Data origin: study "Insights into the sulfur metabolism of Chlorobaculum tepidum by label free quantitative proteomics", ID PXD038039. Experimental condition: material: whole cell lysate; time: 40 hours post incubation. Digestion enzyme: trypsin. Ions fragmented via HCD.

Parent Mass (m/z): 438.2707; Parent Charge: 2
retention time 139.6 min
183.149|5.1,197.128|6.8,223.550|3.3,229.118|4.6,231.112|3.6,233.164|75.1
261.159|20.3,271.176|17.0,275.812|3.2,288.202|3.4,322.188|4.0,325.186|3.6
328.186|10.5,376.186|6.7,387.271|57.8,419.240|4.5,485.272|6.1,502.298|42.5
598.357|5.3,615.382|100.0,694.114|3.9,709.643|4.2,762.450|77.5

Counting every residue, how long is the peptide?
Peptide length = 7 residues.

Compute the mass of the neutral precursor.
M = (m/z − 1.00728) × 2 = 874.527 Da.

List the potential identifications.
1) IFLDVLR (prob. 99%)

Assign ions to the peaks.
{"y5": 615.382, "y6": 762.450, "a2": 233.164, "y3": 387.271, "y4": 502.298, "b2": 261.159, "y2-NH3": 271.176, "internal LDV": 328.186, "internal FLD": 376.186, "y4-NH3": 485.272, "y5-NH3": 598.357, "internal LD": 229.118, "y2": 288.202}

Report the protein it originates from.
Damage-inducible protein DinB (CT1840, Q8KBE7), residues 50 to 56.